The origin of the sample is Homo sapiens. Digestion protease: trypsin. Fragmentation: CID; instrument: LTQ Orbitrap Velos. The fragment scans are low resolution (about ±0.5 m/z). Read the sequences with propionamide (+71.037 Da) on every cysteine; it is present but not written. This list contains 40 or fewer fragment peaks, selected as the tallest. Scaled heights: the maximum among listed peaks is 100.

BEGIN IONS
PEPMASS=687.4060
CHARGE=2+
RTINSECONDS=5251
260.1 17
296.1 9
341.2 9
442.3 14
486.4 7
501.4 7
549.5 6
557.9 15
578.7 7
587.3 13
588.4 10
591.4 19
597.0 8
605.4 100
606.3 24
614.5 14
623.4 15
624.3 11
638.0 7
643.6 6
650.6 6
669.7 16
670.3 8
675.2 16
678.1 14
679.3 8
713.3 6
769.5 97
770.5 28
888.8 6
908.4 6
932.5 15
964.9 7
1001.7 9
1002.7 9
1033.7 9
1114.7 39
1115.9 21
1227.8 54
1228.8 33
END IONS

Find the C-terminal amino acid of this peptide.
Glutamine, Q.

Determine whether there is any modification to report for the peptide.
No reportable modification.

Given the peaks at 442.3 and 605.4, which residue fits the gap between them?
The gap comes to 163.1. The residue that fits is tyrosine (Y), residue mass 163.1.

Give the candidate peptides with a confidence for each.
KIVTYPGELLLQ
Conf.: 99%

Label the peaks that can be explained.
260.1 [y2] | 341.2 [b3] | 442.3 [b4] | 486.4 [y4] | 501.4 [b9^2+] | 587.3 [b5-H2O] | 605.4 [b5] | 606.3 [b5 13C] | 769.5 [y7] | 770.5 [y7 13C] | 932.5 [y8] | 1001.7 [b9] | 1033.7 [y9] | 1114.7 [b10] | 1115.9 [b10 13C] | 1227.8 [b11] | 1228.8 [b11 13C]

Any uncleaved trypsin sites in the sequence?
1; cleavage was missed after K1.